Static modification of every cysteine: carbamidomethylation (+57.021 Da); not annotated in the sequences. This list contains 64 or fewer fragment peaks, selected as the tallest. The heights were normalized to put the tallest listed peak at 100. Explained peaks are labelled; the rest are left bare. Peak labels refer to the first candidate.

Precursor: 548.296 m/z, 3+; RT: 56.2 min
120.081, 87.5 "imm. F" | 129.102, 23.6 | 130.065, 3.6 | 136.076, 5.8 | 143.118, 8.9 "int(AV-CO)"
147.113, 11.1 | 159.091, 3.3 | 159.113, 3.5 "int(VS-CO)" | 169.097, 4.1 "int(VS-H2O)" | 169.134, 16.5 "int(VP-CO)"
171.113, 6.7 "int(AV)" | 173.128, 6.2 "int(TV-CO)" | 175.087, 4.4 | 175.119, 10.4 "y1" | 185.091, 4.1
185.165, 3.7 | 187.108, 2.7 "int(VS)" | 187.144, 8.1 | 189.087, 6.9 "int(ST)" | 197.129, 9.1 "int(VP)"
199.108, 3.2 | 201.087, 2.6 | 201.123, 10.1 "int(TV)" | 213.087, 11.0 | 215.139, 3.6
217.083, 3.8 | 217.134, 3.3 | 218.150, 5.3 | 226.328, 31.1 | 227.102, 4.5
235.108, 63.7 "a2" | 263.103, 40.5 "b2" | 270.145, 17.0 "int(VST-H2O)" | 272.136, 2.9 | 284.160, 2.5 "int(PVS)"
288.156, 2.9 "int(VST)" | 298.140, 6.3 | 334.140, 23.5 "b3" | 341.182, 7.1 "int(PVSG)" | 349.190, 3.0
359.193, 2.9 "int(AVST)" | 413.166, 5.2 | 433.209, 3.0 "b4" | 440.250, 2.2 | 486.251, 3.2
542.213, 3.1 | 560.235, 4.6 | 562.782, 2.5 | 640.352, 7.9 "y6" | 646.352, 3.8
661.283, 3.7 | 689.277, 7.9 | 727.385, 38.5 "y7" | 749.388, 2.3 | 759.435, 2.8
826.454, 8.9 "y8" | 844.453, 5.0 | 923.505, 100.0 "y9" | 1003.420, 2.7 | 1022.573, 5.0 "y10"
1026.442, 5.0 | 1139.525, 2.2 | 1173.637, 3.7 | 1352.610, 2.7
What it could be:
1. DFAVSTVPVSGASHLR, high, 90%
Bonds covered: 9 of 15
Source protein: Putative hydrolase DDAH2 (Ddah2, Q6MG60)
Residues: 158-173
Organism: Rattus norvegicus
Precursor neutral mass: 1641.866 Da

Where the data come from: Sample organism: Rattus norvegicus. Sample conditions: strain: Brown Norway; material: visual cortex; treatment: orchiectomy. Digested with trypsin. Data acquired on Orbitrap Exploris 480.